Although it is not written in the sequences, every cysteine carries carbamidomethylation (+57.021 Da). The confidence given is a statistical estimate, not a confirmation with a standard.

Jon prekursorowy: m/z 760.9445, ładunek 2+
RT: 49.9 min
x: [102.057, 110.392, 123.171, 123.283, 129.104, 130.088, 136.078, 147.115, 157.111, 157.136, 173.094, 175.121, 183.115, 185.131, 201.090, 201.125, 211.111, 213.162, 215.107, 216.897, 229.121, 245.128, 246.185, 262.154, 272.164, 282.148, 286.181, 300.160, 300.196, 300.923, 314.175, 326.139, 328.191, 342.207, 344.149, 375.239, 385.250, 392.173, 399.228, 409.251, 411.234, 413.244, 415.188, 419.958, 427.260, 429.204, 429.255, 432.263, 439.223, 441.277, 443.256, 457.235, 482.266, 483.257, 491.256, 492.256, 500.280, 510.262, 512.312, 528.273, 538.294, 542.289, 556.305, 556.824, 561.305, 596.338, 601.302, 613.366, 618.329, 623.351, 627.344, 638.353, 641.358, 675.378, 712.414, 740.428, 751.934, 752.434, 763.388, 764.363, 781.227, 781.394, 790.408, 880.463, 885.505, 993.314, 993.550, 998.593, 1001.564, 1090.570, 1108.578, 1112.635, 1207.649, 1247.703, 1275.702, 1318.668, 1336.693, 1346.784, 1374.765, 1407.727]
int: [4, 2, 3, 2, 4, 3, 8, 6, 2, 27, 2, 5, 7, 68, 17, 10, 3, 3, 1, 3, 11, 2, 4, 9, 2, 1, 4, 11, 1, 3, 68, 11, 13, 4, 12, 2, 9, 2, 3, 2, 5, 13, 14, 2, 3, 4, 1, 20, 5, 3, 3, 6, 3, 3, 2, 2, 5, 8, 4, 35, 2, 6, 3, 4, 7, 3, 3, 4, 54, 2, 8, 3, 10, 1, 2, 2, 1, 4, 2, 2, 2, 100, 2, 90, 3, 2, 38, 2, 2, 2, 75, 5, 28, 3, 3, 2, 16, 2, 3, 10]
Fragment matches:
y1 147.115
y2 246.185
y3 409.251
b7 885.505
b7^2 443.256
b8 998.593
b9 1112.635
b9^2 556.824
b10 1275.702
b10^2 638.353
b11 1374.765
y1-H2O 129.104
y1-NH3 130.088
a10 1247.703
a11 1346.784
p-H2O^2 751.934
p-NH3^2 752.434
Y immonium 136.078
Peptide: RPLIQNYLNYVK (high)
Modifications: none
Chemical formula: C71H113N19O18
Monoisotopic mass: 1519.8511 Da
Error: +15.3 ppm
Matched intensity: 6%
From protein: Peptidase U32 (yrrN, A0A1D2L7X8)
Organism: Brochothrix thermosphacta
Measured neutral mass: 1519.874 Da
Order not shown by the fragments: R1-Y7
Apparently also in the isolation window: IAEVDIVYGEGISR/2 at m/z 760.91, with y1 175.121, b2 185.131, y2 262.154, b3 314.175, y3 375.239, b4 413.244, y4 432.263, b5 528.273, y5 561.305, y6 618.329, b6 641.358, b7 740.428, y7 781.394, y8 880.463, y9 993.550, y10 1108.578, y11 1207.649, y12 1336.693, y13 1407.727

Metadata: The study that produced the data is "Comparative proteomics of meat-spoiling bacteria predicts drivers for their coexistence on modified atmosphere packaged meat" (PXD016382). Digestion was done with trypsin. The fragmentation method was HCD, and the measurements were made on Q Exactive HF-X.